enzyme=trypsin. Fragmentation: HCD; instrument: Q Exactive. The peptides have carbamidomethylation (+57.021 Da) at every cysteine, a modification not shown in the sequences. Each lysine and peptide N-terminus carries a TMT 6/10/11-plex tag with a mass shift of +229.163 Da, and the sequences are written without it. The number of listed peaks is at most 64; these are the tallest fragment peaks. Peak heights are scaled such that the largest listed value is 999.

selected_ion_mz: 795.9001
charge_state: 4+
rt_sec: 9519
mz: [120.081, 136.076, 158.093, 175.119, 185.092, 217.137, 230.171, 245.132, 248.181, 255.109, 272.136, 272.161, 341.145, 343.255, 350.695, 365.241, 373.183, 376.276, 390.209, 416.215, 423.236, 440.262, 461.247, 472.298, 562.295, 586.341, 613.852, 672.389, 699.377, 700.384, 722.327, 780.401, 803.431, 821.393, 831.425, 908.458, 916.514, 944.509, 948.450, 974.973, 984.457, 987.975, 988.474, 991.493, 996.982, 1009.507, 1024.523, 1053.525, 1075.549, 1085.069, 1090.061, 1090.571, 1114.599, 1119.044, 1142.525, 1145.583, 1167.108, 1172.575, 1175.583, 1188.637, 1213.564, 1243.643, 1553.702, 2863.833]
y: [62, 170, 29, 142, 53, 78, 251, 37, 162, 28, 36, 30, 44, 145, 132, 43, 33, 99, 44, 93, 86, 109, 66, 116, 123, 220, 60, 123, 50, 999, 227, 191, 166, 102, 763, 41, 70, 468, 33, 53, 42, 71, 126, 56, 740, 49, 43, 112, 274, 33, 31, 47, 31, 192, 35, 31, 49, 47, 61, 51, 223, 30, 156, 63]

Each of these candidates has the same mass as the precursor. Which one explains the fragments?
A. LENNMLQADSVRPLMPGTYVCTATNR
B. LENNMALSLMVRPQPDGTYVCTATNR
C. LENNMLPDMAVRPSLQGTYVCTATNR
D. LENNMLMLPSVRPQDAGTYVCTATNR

It is D, LENNMLMLPSVRPQDAGTYVCTATNR.

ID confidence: 99%
Fragment annotation: Imm-Y (136.076), y1-NH3+ (158.093), y1+ (175.119), PS internal (185.092), ML-CO internal (217.137), intact tag (230.171), ML internal (245.132), y2-NH3+ (272.136), PQD internal (341.145), b1+ (343.255), y3-NH3+ (373.183), y3+ (390.209), PSVR internal (440.262), y4+ (461.247), b2+ (472.298), y5+ (562.295), b3+ (586.341), a4+ (672.389), b4+ (700.384), y6+ (722.327), a5+ (803.431), y7+ (821.393), b5+ (831.425), a6+ (916.514), b6+ (944.509), y17++ (948.450), y8+ (984.457), y18-H2O++ (987.975), y18-NH3++ (988.474), y18++ (996.982), y19++ (1053.525), b7+ (1075.549), b18-H2O++ (1090.061), b18-H2O++ 13C (1090.571), y20++ (1119.044), y10+ (1142.525), y21++ (1175.583), b8+ (1188.637), y11+ (1213.564), y14+ (1553.702)